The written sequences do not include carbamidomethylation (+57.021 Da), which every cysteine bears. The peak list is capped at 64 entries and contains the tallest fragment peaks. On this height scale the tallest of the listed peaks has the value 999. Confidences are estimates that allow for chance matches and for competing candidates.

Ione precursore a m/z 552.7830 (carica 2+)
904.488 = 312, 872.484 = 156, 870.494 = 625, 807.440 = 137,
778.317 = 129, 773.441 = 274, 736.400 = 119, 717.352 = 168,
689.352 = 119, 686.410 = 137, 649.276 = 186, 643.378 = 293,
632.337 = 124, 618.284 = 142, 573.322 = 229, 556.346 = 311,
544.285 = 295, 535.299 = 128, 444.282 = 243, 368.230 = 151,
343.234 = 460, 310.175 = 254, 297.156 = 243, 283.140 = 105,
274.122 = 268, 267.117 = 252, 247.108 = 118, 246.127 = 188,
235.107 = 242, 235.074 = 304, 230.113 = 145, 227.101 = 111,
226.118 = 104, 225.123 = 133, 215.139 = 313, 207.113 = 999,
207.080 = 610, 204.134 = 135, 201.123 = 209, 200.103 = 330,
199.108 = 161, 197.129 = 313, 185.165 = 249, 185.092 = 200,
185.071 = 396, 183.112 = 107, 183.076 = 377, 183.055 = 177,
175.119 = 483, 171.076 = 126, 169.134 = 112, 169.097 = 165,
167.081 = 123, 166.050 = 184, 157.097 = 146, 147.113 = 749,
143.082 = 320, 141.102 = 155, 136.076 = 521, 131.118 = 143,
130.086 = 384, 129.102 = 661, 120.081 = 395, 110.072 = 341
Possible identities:
  M[+15.9949]SPSLETPVK - 99%
PTMs: oxidation on M1
Chemical formula: C47H81N11O17S
Theoretical neutral mass: 1103.5533 Da
Precursor error: -1.6 ppm
Explained intensity: 29%
Peak identities: {"y1-H2O": 129.102, "y1-NH3": 130.086, "y1": 147.113, "b2-CH4SO": 171.076, "a2": 207.080, "b2": 235.074, "y3": 343.234, "y4": 444.282, "y5": 573.322, "y6": 686.410, "y7": 773.441, "y8": 870.494}

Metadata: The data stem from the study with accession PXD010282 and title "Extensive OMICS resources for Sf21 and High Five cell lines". Species in the dataset: Spodoptera frugiperda and Trichoplusia ni. Conditions of this sample: strain: Sf21; material: cells; extract: tryptic peptides, high pH reversed-phase prefractionated; method: MaxQuant Andromeda peak list, HCD FTMS. The sample was digested using trypsin. Note that fragments of known charge are reported as if singly charged.